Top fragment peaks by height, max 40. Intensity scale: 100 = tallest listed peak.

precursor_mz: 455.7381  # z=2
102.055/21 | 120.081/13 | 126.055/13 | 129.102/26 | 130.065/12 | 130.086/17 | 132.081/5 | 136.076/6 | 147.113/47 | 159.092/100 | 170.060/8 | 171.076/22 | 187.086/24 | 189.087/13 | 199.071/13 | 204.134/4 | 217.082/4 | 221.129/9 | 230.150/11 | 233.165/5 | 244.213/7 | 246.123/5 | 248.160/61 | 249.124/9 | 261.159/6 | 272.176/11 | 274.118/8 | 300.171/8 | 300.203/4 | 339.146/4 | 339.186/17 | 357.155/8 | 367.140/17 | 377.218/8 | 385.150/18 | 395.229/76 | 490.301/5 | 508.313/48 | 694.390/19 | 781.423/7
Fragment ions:
* 102.06 = a1+
* 120.08 = immonium F
* 129.10 = y1-H2O+
* 130.09 = y1-NH3+
* 147.11 = y1+
* 159.09 = immonium W
* 189.09 = a2+
* 199.07 = b2-H2O+
* 217.08 = b2+
* 221.13 = internal-FT-CO
* 230.15 = y2-H2O+
* 233.17 = internal-LF-CO
* 246.12 = internal-SW-CO
* 248.16 = y2+
* 249.12 = internal-FT
* 261.16 = internal-LF
* 272.18 = internal-WL-CO
* 274.12 = internal-SW
* 300.17 = internal-WL
* 339.19 = y5-NH3++
* 377.22 = y3-H2O+
* 385.15 = b3-H2O+
* 395.23 = y3+
* 490.30 = y4-H2O+
* 508.31 = y4+
* 694.39 = y5+
* 781.42 = y6+
Sequences that fit:
1) ESWLFTK (99%)
Elemental formula: C44H63N9O12
Theoretical neutral mass: 909.4596 Da
Precursor error: +2.2 ppm
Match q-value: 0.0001

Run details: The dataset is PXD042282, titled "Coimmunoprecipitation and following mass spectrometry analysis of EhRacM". Sampled organism(s): Entamoeba histolytica HM-1:IMSS. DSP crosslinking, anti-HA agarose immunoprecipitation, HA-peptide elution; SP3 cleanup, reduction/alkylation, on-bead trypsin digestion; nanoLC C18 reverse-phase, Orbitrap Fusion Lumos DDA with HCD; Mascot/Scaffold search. Conditions of this sample: strain: HM-1:IMSS; material: trophozoites; genotype: HA-EhRacM overexpression; treatment: DSP crosslinking; medium: BIS medium; extract: anti-HA co-immunoprecipitation eluate. Protease for the digest: trypsin. The measurements were made on Orbitrap Fusion Lumos.